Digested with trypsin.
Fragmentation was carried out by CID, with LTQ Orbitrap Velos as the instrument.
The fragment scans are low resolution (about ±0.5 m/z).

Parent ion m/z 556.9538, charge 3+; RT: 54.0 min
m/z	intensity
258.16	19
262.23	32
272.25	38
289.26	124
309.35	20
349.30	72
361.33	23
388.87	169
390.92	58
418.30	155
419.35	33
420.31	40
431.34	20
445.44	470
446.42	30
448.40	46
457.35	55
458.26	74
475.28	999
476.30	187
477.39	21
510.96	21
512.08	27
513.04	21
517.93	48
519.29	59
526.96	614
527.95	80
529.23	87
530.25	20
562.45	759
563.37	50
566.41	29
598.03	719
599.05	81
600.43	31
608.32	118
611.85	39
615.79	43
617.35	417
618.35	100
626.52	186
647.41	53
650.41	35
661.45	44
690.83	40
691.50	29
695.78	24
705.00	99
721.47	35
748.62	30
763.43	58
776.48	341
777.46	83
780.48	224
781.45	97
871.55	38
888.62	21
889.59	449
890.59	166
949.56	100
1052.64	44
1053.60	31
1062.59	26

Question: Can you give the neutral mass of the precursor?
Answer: 1667.840 Da. Working: subtract the proton mass 1.00728 from the m/z, then multiply by 3.

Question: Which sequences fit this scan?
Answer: (itraq8)-DVQELYAAGENR
Posterior probability: 99%

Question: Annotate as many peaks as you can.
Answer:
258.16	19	?
262.23	32	?
272.25	38	y(2)-NH3
289.26	124	y(2)
309.35	20	?
349.30	72	?
361.33	23	?
388.87	169	b(4)^2+
390.92	58	y(7)^2+
418.30	155	y(3)
419.35	33	y(3) M+1
420.31	40	b(1)
431.34	20	?
445.44	470	b(5)^2+
446.42	30	?
448.40	46	?
457.35	55	y(4)-H2O
458.26	74	y(4)-NH3
475.28	999	y(4)
476.30	187	y(4) M+1
477.39	21	?
510.96	21	?
512.08	27	?
513.04	21	?
517.93	48	?
519.29	59	?
526.96	614	b(6)^2+
527.95	80	?
529.23	87	y(5)-NH3
530.25	20	y(5)-NH3 M+1
562.45	759	b(7)^2+
563.37	50	?
566.41	29	?
598.03	719	b(8)^2+
599.05	81	?
600.43	31	?
608.32	118	?
611.85	39	?
615.79	43	?
617.35	417	y(6)
618.35	100	y(6) M+1
626.52	186	b(9)^2+
647.41	53	b(3)
650.41	35	?
661.45	44	?
690.83	40	?
691.50	29	?
695.78	24	?
705.00	99	?
721.47	35	?
748.62	30	?
763.43	58	y(7)-NH3
776.48	341	b(4)
777.46	83	b(4) M+1
780.48	224	y(7)
781.45	97	y(7) M+1
871.55	38	b(5)-H2O
888.62	21	?
889.59	449	b(5)
890.59	166	b(5) M+1
949.56	100	?
1052.64	44	b(6)
1053.60	31	b(6) M+1
1062.59	26	?